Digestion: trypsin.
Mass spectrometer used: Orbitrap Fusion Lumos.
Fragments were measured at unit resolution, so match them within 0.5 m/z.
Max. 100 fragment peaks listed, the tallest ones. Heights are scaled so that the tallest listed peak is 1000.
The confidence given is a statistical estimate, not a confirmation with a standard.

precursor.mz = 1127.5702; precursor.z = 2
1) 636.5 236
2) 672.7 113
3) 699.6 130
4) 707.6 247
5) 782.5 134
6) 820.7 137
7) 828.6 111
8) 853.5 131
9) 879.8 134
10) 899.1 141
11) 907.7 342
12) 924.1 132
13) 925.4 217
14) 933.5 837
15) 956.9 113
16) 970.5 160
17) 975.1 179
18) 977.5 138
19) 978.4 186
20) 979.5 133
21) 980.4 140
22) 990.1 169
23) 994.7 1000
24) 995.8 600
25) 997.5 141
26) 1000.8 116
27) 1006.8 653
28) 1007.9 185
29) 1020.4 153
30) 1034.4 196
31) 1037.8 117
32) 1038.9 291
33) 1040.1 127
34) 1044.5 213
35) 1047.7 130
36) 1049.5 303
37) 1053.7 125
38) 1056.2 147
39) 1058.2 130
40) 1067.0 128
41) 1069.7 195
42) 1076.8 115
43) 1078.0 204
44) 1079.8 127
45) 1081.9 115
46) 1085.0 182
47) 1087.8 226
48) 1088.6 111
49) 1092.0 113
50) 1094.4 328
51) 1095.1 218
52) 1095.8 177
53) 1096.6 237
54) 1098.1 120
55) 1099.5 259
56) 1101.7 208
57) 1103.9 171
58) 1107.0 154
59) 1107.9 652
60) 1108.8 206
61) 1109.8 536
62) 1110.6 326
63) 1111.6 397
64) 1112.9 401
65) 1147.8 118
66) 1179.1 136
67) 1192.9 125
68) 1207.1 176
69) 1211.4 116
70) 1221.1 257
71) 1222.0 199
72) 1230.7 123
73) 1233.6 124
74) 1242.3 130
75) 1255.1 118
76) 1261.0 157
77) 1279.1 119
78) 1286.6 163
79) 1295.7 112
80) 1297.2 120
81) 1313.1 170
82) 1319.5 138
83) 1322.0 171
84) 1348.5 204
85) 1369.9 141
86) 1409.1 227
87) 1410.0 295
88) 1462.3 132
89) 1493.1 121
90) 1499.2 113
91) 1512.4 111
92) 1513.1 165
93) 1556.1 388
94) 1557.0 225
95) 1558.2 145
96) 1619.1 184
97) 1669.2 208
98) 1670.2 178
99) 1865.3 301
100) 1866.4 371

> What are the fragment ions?
y6 636.5; y7 707.6; y8 820.7; y9 907.7; y10 994.7; y11 1107.9; y12 1221.1; y13 1322.0; y14 1409.1; y15 1556.1; y16 1669.2; y18 1865.3; b6 699.6; b10 1147.8; b11 1261.0; b15 1619.1; b7-H2O 828.6; y18++ or b8 933.5; y19++ or a9 1006.8; y10 isotope 995.8; y11 isotope 1108.8; y12 isotope 1222.0; y15 isotope 1557.0; y16 isotope 1670.2; y18 isotope 1866.4

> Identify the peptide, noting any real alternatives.
EIM(ox)PVLM(ox)STLISSLASSSAER, probability 99%

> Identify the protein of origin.
TOG domain-containing protein (SELMODRAFT_162851, D8TC20), residues 1791 to 1811 (not unique: other genes encoding it, 1).

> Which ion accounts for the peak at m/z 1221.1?
That's y12 at m/z 1221.1, in other words the last 12 residues (LISSLASSSAER), charge 1+.

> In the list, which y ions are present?
y6, y7, y8, y9, y10, y11, y12, y13, y14, y15, y16 and y18.